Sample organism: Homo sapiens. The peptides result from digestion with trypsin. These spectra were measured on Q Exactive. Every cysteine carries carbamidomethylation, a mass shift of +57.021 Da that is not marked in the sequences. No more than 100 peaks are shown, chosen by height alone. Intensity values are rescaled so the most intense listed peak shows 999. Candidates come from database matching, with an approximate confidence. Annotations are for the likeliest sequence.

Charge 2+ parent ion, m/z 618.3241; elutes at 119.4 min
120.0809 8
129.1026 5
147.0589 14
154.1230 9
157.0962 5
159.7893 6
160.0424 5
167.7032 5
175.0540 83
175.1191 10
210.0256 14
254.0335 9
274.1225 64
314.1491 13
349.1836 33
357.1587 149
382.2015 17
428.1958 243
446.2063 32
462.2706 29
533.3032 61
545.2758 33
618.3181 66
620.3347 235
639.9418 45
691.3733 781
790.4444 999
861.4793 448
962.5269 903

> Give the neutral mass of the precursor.
Multiplying (m/z − 1.00728) by 2 gives a neutral mass of 1234.634 Da.

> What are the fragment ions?
147.0589: a1, 175.0540: b1, 175.1191: y1, 274.1225: b2, 349.1836: y3, 357.1587: b3-H2O, 428.1958: b4-H2O, 446.2063: b4, 462.2706: y4, 533.3032: y5, 545.2758: b5, 620.3347: y6, 691.3733: y7, 790.4444: y8, 861.4793: y9, 962.5269: y10

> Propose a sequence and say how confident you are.
- (+43.01)-MVTAVASALSSR: 85%

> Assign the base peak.
It is y8 at m/z 790.4444: the last 8 residues (VASALSSR), charge 1+.

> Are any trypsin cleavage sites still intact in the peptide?
None were missed.

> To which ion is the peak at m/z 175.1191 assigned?
That peak, m/z 175.1191, is y1: the last residue (R), charge 1+.

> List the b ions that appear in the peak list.
b1, b2, b4 and b5.